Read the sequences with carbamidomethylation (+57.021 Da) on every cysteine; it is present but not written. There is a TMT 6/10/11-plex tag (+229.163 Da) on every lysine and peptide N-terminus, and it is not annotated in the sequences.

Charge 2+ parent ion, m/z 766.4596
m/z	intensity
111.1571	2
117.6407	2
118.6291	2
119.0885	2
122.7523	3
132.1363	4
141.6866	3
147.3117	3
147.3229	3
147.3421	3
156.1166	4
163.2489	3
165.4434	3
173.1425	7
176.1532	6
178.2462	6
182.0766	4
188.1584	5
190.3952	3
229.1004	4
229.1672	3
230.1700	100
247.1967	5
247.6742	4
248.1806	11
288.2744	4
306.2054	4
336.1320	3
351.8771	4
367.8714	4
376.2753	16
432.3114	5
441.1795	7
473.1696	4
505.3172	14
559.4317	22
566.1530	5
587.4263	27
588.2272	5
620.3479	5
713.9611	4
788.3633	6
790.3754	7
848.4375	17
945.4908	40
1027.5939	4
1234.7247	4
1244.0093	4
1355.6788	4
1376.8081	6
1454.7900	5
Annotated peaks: [(376.2753, "y1+"), (505.3172, "y2+"), (620.3479, "y3+"), (848.4375, "y5+"), (945.4908, "y6+"), (587.4263, "b1+"), (1027.5939, "b5+"), (559.4317, "a1+"), (441.1795, "PPMD internal"), (473.1696, "PMDE internal"), (230.1700, "whole tag")]
Interpretation: KPPMDEK [0.95]
PTMs: only the fixed ones
Molecular formula: C60[13C]12H121N12[15N]3O18S
Precursor error: -0.1 ppm
Bonds covered: 5 of 6
Residues whose order the peaks leave open: P3-M4

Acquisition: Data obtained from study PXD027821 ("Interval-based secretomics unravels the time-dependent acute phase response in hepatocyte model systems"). Sample origin: Homo sapiens. Secretomes dried, processed by SP3, digested with trypsin/LysC, TMT-labelled, pooled, high-pH reversed-phase fractionated into 8 fractions; nanoLC C18 50 cm, DDA on Q Exactive Plus or Orbitrap Fusion Lumos. The sample: material: secretome (cell culture supernatant). Digested with trypsin.